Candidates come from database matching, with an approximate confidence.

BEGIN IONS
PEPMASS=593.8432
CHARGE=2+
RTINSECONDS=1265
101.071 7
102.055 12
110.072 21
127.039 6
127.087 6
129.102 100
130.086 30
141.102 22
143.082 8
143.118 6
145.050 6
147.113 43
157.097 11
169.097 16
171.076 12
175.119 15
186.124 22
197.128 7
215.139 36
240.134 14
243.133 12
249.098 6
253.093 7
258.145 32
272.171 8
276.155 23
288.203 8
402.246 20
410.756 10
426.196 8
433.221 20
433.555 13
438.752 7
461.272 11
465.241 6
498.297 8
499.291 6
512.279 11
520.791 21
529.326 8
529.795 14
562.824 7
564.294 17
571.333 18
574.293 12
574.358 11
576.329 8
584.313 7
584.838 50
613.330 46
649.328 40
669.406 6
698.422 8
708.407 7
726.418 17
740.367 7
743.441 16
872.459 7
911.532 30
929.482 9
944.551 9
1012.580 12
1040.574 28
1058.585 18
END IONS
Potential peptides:
* EIVRDIK[Carbamidomethyl]EK (high, 90%)
Molecular formula: C51H91N15O17
Precursor error: +0.1 ppm
Order not shown by the fragments: V3-R4
Fragment annotation: 102.055 a1; 129.102 y1-H2O; 130.086 y1-NH3; 147.113 y1; 215.139 a2; 243.133 b2; 258.145 y2-H2O; 276.155 y2; 461.272 y3; 498.297 b4; 512.279 b8-NH3 2+; 520.791 b8 2+; 529.326 y8 2+; 574.358 y4; 584.838 precursor-H2O 2+; 613.330 b5; 698.422 a6; 708.407 b6-H2O; 726.418 b6; 911.532 b7; 944.551 y7; 1012.580 a8; 1040.574 b8

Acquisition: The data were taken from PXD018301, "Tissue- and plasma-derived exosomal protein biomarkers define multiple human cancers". The study's record names Homo sapiens and Mus musculus. Sample details: strain: 4T1 (breast cancer cell line); material: exosomes from cell culture supernatant; extract: sequential ultracentrifugation, tryptic digest. Digested with trypsin. Fragmentation technique: HCD.